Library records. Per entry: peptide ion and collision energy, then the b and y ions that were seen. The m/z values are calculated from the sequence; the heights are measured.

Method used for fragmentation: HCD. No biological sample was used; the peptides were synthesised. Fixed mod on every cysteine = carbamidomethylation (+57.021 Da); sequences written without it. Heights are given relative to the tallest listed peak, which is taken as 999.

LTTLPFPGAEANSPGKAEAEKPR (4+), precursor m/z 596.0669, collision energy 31
175.119 10 y1+
215.139 156 b2+
272.172 24 y2+
300.677 12 y5++
316.187 65 b3+
361.537 14 y10+++
390.547 6 y11+++
400.267 26 y3+
400.717 14 y7++
428.562 5 y12+++
429.271 30 b4+
452.241 8 y13+++
464.764 7 y8++
493.275 11 y9++
495.255 8 y14+++
518.934 7 y15+++
526.324 12 b5+
529.309 15 y4+
537.941 21 y16+++
541.801 116 y10++
570.292 999 y17+++
585.317 59 y11++
600.346 28 y5+
619.315 121 y18+++
642.339 79 y12++
651.666 198 y19+++
673.392 16 b6+
677.857 97 y13++
689.360 63 y20+++
723.043 10 y21+++
729.389 28 y6+
742.379 83 y14++
777.897 52 y15++
800.426 40 y7+
806.408 170 y16++
854.934 869 y17++
928.469 41 y18++
976.995 99 y19++
1082.595 26 y10+
1169.627 8 y11+

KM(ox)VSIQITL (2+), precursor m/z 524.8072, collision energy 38
132.102 467 y1+
233.150 999 y2+
276.138 87 b2+
352.194 65 b6++
375.206 85 b3+
462.238 303 b4+
575.322 778 b5+
703.381 710 b6+
816.465 180 b7+

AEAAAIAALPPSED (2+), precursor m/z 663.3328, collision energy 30
134.045 35 y1+
201.087 58 b2+
263.087 22 y2+
272.124 67 b3+
343.161 71 b4+
350.119 17 y3+
414.198 126 b5+
447.172 108 y4+
527.282 90 b6+
544.225 999 y5+
598.320 132 b7+
657.309 76 y6+
669.357 143 b8+
782.441 40 b9+
799.383 18 y8+

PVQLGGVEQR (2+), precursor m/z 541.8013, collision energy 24
175.119 39 y1+
197.128 496 b2+
303.178 129 y2+
323.169 24 y6++
325.187 733 b3+
379.711 3 y7++
432.220 118 y3+
438.271 327 b4+
443.741 251 y8++
493.275 75 y9++
495.293 77 b5+
531.289 56 y4+
552.314 25 b6+
588.310 243 y5+
645.331 999 y6+
651.382 36 b7+
758.416 653 y7+
780.425 49 b8+
886.474 923 y8+
908.484 15 b9+
985.543 97 y9+

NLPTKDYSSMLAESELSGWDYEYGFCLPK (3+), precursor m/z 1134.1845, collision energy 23
147.113 127 y1+
228.134 258 b2+
244.166 999 y2+
357.250 287 y3+
517.280 338 y4+
625.808 139 b11++
646.287 102 y10++
661.326 108 b12++
664.349 142 y5+
721.370 443 y6+
725.848 130 b13++
832.420 119 b7+
884.433 469 y7+
890.427 176 b16++
933.943 184 b17++
1013.476 230 y8+
1137.525 336 b10+
1176.539 340 y9+
1250.609 313 b11+
1291.566 600 y10+
1321.646 157 b12+
1450.688 184 b13+
1477.646 124 y11+
1534.667 546 y12+
1621.699 308 y13+
1734.783 138 y14+

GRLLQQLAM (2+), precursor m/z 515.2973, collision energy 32
150.058 631 y1+
214.130 21 b2+
221.095 397 y2+
284.682 152 b5++
327.214 41 b3+
334.180 28 y3+
348.711 283 b6++
405.253 136 b7++
440.298 129 b4+
440.772 29 b8++
462.238 29 y4+
568.357 327 b5+
696.415 999 b6+
703.381 45 y6+
809.499 550 b7+
880.536 399 b8+

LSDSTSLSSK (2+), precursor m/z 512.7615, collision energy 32
147.113 172 y1+
201.123 442 b2+
234.145 129 y2+
316.150 39 b3+
321.177 253 y3+
403.182 25 b4+
434.261 50 y4+
521.293 158 y5+
622.341 192 y6+
709.373 350 y7+
824.400 992 y8+
911.432 999 y9+

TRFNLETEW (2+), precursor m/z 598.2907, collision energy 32
205.097 999 y1+
258.156 84 b2+
260.137 12 b4++
316.679 19 b5++
334.140 50 y2+
381.201 19 b6++
405.224 25 b3+
431.725 40 b7++
435.187 27 y3+
496.246 5 b8++
519.267 226 b4+
564.230 5 y4+
632.352 337 b5+
761.394 723 b6+
862.442 342 b7+
991.484 981 b8+

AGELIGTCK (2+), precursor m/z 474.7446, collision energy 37
129.066 557 b2+
147.113 123 y1+
258.108 822 b3+
289.652 10 y5++
307.143 790 y2+
371.193 124 b4+
408.191 245 y3+
465.213 999 y4+
578.297 609 y5+
691.381 224 y6+
820.423 27 y7+
877.445 70 y8+